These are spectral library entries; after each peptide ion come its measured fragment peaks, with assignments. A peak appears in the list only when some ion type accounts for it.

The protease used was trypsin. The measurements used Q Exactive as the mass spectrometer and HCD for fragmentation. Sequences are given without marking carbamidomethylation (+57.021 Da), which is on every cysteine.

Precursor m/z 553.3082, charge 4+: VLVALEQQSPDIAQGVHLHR
101.072 54 imm. Q
102.055 26 imm. E
110.072 26 imm. H
175.119 39 y1
185.165 98 a2
213.160 87 b2
257.125 6 internal-AQG
284.198 26 internal-LVA
300.120 14 internal-SPD
312.179 25 y2
312.228 19 b3
314.173 6 internal-ALE
326.171 14 internal-PDI
371.192 6 internal-LEQ
383.268 21 b4
397.283 10 internal-LVAL
414.896 28 y11(3+)
415.230 34 y7-17(2+)
425.262 23 y3
459.255 32 y8(2+)
496.349 15 b5
515.801 32 y9(2+)
562.322 37 y4
573.315 19 y10(2+)
613.319 15 y11-17(2+)
621.841 100 y11(2+)
625.395 11 b6
661.383 6 y5
665.355 37 y12(2+)
718.415 43 y6
720.873 24 y13-17(2+)
784.893 11 y14-17(2+)
846.477 26 y7
917.509 46 y8
Confidence: 99%

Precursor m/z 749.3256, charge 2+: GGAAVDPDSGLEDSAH
110.072 4 imm. H
143.118 3 internal-AV-28
156.078 5 y1
171.113 4 internal-AV
186.088 44 b3
229.129 23 a4
257.125 69 b4
286.141 10 internal-AVD
314.145 3 y3
328.198 19 a5
356.194 14 b5
429.172 9 y4
471.221 4 b6
514.221 15 y10(2+)
558.216 3 y5
728.323 5 y7
815.353 14 y8
930.379 5 y9
1009.426 5 y10-18
1027.434 100 y10
1124.444 3 y11-18
1142.460 44 y11
1241.525 12 y12
Confidence: 99%